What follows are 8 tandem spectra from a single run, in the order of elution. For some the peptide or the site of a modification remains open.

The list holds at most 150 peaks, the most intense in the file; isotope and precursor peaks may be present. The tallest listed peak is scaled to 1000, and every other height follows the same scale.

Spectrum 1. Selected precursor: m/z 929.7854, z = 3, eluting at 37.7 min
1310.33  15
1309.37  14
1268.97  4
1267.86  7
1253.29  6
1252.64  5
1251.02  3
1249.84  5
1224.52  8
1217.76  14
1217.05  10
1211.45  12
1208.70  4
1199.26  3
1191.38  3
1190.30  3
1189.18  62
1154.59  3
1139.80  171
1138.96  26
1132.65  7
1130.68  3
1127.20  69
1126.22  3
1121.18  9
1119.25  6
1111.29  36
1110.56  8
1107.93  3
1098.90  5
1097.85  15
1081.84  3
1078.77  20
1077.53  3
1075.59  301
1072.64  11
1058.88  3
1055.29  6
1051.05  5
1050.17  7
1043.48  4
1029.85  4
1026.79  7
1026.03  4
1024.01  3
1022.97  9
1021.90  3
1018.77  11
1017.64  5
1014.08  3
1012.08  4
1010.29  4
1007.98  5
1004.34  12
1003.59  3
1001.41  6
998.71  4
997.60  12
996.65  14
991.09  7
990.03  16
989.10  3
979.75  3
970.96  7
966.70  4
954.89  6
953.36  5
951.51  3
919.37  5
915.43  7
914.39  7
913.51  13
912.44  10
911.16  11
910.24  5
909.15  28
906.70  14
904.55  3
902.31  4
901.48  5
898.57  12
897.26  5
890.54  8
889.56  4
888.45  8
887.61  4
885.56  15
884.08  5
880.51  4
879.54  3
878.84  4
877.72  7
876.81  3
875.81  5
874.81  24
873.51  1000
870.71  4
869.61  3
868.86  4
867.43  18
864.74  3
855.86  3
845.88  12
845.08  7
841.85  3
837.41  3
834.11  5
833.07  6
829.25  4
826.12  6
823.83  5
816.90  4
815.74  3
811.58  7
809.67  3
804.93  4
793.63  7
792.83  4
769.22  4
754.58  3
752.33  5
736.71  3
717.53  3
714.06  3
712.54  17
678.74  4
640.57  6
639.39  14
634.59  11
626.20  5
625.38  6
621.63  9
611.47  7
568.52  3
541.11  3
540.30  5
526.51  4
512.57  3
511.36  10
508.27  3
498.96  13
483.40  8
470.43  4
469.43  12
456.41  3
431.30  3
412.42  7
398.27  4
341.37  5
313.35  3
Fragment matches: none
Putative peptide: no confident match
Measured neutral mass: 2786.334 Da

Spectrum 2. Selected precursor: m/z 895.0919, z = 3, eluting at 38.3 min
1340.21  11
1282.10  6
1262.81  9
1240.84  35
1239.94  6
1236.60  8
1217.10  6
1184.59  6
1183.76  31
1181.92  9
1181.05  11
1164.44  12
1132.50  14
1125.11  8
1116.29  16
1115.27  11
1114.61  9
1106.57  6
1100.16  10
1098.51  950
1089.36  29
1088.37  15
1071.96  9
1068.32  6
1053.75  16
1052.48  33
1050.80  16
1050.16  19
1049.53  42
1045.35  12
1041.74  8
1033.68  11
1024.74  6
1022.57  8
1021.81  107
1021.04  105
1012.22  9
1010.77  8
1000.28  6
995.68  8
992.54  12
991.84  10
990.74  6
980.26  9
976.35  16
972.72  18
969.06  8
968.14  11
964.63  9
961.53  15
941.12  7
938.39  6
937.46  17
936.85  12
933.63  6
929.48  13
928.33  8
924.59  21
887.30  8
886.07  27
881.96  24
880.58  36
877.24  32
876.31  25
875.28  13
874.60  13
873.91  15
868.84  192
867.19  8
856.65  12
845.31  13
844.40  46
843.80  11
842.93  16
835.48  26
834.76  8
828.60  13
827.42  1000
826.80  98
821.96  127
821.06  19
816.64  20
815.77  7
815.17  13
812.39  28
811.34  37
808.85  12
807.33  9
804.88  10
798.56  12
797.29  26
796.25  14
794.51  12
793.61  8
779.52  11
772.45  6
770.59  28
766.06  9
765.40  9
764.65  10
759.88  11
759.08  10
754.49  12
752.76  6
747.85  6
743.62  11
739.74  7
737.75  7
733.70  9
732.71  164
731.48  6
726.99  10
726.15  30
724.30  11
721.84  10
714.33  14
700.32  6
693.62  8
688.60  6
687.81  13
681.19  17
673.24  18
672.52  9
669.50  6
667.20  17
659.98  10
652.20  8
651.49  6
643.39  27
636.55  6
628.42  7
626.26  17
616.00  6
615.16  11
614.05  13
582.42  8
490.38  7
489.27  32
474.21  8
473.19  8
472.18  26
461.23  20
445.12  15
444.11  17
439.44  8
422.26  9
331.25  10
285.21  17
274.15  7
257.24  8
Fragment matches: 472.18 = b5-NH3 | 473.19 = b5-NH3 isotope | 489.27 = b5 | 490.38 = b5 isotope | 643.39 = b7 | 732.71 = y25+++ | 770.59 = y26+++ | 811.34 = y9 | 827.42 = y28+++ | 876.31 = y29+++ | 880.58 = b20++ | 924.59 = y10 | 1021.04 = y23++ | 1049.53 = y24++ | 1052.48 = y12 | 1098.51 = y25++ | 1183.76 = y27++
Putative peptide: GFP[Oxidation]GNPGPP[Oxidation]GSP[Oxidation]GAAGHQGAIGSP[Oxidation]GPAGPR (moderate, 65%)
Measured neutral mass: 2682.254 Da

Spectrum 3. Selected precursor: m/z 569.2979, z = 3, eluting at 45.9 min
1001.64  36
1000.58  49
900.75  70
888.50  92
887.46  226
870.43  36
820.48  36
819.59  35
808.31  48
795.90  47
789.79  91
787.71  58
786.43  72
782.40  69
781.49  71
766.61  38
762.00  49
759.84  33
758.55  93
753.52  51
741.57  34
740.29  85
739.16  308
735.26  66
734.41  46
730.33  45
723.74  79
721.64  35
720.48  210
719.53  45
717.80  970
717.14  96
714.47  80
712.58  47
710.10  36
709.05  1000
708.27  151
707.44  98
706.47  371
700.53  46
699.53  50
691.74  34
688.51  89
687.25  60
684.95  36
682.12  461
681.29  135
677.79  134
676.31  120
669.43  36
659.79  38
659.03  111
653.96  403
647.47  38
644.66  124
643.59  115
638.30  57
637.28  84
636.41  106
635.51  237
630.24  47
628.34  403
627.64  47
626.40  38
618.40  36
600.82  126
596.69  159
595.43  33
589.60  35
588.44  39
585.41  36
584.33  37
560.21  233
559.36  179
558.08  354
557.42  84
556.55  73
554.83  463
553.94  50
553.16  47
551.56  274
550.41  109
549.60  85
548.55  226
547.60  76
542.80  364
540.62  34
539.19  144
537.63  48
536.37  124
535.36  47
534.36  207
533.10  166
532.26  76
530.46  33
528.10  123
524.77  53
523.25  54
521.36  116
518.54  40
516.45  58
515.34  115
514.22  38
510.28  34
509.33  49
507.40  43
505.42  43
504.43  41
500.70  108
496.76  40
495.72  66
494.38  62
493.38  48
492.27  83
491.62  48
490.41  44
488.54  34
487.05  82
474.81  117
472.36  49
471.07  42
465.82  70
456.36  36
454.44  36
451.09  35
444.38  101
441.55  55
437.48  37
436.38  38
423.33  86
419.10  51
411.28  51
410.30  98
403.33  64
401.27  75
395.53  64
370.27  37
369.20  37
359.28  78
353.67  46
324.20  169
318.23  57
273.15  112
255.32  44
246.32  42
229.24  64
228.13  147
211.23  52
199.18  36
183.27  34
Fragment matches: 273.15 = b2 | 403.33 = y3 | 410.30 = y7++ | 444.38 = b7++ | 474.81 = y8++ | 500.70 = b8++ | 534.36 = y4 | 535.36 = y4 isotope | 536.37 = b9++ | 635.51 = y5 | 636.41 = y5 isotope | 643.59 = b5 or b11-H2O++ | 688.51 = y6-H2O | 706.47 = y6 | 707.44 = y6 isotope | 717.80 = y12++ | 758.55 = b6 | 819.59 = y7 | 887.46 = b7 | 888.50 = b7 isotope | 1000.58 = b8 | 1001.64 = b8 isotope
Putative peptide: [Carbamidomethyl]-SKQLEDELATMQKK (weak, 40%); or SK[Carbamidomethyl]QLEDELATMQKK (very weak, 35%)
The fragments leave the site open.
Measured neutral mass: 1704.872 Da

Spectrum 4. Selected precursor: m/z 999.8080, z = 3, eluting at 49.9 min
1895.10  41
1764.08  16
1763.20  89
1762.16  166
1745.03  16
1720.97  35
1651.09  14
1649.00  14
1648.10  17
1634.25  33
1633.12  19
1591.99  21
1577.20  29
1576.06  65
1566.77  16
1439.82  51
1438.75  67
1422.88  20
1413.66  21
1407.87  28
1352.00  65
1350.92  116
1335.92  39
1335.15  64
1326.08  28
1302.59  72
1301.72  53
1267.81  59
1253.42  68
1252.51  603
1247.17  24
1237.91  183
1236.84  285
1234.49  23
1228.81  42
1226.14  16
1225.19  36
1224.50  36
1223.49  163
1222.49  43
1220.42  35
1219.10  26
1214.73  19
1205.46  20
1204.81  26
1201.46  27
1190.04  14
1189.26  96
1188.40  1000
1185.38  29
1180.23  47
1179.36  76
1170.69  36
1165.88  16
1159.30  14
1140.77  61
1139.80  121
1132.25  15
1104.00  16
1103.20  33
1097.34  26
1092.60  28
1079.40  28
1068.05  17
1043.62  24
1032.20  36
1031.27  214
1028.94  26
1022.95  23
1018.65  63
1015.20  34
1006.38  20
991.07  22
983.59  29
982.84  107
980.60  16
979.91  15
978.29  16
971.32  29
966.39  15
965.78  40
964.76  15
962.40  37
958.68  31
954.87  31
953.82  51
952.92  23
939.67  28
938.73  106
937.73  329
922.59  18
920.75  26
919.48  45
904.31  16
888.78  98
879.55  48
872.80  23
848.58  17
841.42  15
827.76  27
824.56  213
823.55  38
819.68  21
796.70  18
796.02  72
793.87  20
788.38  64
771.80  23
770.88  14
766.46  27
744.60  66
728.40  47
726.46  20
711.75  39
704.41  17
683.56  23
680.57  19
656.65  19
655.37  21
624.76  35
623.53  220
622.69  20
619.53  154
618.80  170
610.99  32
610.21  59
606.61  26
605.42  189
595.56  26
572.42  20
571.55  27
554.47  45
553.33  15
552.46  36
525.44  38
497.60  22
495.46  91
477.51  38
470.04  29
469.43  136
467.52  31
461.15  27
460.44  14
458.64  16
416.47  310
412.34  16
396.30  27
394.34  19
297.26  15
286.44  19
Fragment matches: none
Putative peptide: unidentified
Measured neutral mass: 2996.402 Da

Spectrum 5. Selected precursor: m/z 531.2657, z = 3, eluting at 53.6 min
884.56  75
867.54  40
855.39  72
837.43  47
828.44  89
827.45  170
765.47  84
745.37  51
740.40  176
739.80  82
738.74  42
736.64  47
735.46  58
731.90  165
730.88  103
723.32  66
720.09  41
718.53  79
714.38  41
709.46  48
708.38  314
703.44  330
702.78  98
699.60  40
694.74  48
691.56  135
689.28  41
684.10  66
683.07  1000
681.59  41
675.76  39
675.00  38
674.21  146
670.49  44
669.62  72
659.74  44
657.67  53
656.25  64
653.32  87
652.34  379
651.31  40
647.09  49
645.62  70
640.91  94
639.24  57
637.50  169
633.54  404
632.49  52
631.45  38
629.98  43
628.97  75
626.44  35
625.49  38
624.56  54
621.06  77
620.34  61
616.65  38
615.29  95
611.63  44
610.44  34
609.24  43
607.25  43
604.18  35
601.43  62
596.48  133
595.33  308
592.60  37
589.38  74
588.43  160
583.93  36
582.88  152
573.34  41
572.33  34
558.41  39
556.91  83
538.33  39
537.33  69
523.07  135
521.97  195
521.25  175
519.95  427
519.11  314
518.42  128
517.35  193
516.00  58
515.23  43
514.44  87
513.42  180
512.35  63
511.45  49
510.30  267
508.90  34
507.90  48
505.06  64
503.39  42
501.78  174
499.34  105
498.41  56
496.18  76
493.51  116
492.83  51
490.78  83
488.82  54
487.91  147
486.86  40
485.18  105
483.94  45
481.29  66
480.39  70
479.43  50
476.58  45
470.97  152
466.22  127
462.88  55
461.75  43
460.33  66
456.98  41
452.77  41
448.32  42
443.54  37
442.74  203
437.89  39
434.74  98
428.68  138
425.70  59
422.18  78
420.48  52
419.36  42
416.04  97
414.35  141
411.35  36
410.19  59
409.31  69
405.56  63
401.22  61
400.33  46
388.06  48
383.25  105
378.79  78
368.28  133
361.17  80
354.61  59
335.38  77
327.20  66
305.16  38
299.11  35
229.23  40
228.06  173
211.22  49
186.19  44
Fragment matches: 228.06 = b2 | 327.20 = b3 | 409.31 = y3 | 442.74 = b7++ | 499.34 = b8++ | 512.35 = b4 | 556.91 = b9++ | 595.33 = y5 | 596.48 = y5 isotope | 633.54 = y10++ | 683.07 = y11++ | 708.38 = y6 | 709.46 = y6 isotope | 739.80 = y12++ | 837.43 = y7 | 884.56 = b7
Putative peptide: LNVK[Carbamidomethyl]NEELDAMMK (very weak, 20%); or LNVKNEELDAMM[Carbamidomethyl]K (very weak, 20%); or LNVKNEELDAM[Carbamidomethyl]MK (very weak, 15%); or LNVKNEELD[Carbamidomethyl]AMMK (very weak, 5%)
The fragments leave the site open.
Measured neutral mass: 1590.775 Da

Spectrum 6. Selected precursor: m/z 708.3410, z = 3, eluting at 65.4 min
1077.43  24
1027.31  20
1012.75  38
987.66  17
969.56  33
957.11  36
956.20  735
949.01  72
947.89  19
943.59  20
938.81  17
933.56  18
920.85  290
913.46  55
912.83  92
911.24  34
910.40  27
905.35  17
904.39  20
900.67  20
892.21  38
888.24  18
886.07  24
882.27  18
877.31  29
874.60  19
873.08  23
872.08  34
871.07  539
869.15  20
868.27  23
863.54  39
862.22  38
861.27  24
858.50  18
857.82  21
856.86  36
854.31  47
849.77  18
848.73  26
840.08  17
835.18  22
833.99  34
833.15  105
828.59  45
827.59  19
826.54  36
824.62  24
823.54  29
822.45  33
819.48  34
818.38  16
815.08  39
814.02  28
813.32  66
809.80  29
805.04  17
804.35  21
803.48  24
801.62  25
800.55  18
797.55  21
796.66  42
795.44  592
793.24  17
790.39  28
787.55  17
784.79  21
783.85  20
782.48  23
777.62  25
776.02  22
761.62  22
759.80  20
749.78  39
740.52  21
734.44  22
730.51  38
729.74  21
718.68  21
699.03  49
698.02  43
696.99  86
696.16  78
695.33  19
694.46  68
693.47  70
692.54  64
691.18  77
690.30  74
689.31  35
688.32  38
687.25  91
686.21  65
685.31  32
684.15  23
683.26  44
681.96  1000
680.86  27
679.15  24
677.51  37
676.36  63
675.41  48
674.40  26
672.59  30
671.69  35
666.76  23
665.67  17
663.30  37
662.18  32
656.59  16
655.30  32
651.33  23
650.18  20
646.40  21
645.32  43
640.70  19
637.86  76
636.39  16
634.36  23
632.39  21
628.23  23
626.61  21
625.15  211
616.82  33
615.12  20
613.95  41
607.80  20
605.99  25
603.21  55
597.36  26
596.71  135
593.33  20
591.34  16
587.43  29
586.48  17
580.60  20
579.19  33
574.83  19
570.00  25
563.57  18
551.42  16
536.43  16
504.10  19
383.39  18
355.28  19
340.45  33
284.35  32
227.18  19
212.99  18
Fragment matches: 625.15 = b6 or b11-H2O++ | 871.07 = y13++ | 920.85 = y14++ | 956.20 = y15++
Putative peptide: VLAVNQEN[Deamidated]ERLMEEYER (moderate, 65%); or VLAVN[Deamidated]QENERLMEEYER (very weak, 10%)
The fragments leave the site open.
Measured neutral mass: 2122.001 Da

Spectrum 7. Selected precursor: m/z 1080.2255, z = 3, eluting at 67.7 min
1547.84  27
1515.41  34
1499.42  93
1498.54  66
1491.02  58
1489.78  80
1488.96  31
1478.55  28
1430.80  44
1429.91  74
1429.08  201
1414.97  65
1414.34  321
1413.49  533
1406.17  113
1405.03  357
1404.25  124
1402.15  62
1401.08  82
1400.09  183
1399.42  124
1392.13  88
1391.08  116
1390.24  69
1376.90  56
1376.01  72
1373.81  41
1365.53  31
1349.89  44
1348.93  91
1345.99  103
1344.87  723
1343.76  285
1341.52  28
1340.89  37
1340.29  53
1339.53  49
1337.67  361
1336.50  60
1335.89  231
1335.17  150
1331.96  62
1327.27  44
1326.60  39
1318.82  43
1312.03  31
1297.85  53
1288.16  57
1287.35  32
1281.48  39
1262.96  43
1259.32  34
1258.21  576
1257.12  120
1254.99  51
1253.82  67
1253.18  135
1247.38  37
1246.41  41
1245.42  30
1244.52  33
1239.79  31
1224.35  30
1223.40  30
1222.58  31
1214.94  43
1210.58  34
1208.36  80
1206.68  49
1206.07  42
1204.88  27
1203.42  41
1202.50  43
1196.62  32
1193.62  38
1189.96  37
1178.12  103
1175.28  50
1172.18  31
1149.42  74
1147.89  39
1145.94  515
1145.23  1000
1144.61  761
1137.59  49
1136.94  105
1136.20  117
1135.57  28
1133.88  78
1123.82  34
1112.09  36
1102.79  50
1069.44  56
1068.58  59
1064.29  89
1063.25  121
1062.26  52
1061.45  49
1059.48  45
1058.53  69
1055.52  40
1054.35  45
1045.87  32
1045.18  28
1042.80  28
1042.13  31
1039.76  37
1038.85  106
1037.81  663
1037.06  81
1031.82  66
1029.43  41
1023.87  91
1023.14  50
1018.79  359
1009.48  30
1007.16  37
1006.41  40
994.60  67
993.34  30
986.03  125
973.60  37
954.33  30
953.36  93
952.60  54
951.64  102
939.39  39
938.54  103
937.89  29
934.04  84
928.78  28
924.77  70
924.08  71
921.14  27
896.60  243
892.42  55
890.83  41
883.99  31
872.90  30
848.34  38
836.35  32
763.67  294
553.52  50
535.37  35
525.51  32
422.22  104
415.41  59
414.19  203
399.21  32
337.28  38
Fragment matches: 414.19 = y4 | 422.22 = b5-H2O | 763.67 = y24+++ | 934.04 = y29+++ | 951.64 = b10 | 952.60 = b10 isotope | 973.60 = y10 | 986.03 = y31+++ | 1144.61 = y24++ | 1343.76 = y28++ | 1400.09 = y29++ | 1404.25 = b30-H2O++ | 1413.49 = b30++ | 1429.08 = y30++
Putative peptide: EGPVGLP[Oxidation]GIDGRP[Oxidation]GPIGPAGPRGEAGNIGFP[Oxidation]GPK (very weak, 30%)
Measured neutral mass: 3237.655 Da

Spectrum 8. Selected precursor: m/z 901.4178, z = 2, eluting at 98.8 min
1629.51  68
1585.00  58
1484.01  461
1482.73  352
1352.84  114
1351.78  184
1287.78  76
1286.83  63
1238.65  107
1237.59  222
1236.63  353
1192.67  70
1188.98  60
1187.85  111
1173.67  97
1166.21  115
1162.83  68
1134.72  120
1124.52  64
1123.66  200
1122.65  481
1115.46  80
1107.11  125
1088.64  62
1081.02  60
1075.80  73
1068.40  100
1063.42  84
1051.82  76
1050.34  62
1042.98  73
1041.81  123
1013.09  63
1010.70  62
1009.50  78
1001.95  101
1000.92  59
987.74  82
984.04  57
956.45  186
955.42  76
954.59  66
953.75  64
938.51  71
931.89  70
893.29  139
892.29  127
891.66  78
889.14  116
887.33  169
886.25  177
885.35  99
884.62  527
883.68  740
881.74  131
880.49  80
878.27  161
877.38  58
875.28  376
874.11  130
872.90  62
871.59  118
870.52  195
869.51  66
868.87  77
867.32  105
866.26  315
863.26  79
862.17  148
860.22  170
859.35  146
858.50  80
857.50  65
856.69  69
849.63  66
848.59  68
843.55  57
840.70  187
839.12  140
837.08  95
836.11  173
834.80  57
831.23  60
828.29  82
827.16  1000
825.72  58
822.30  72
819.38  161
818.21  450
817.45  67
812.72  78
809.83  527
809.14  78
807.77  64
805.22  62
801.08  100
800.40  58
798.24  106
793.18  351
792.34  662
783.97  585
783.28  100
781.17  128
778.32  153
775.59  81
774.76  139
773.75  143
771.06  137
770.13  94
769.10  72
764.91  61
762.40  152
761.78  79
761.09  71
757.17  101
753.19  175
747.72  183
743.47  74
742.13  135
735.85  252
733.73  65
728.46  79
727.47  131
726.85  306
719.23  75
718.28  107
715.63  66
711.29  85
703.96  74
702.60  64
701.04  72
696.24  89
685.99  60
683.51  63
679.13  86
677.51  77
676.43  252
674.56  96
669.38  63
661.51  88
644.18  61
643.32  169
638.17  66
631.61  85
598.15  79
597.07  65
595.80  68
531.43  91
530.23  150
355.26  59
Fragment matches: 781.17 = y14++ | 792.34 = b14++ | 836.11 = b15++ | 938.51 = b8 | 1009.50 = b9 | 1122.65 = b10 | 1123.66 = b10 isotope | 1236.63 = b11 | 1237.59 = b11 isotope | 1351.78 = b12 | 1352.84 = b12 isotope | 1482.73 = b13
Putative peptide: [Carbamidomethyl]-AISDELDHALNDMTSI (weak, 55%); or AISDELD[Carbamidomethyl]HALNDMTSI (very weak, 10%)
The fragments leave the site open.
Measured neutral mass: 1800.821 Da

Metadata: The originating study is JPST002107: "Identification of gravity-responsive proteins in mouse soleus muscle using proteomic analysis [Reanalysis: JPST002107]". The origin of the sample is Mus musculus. Recorded for this sample: strain: C57BL/6J; material: soleus muscle; treatment: hypergravity. Digestion enzyme: trypsin. Instrument for these spectra: LTQ Orbitrap Elite. The fragment scans are low resolution (about ±0.5 m/z).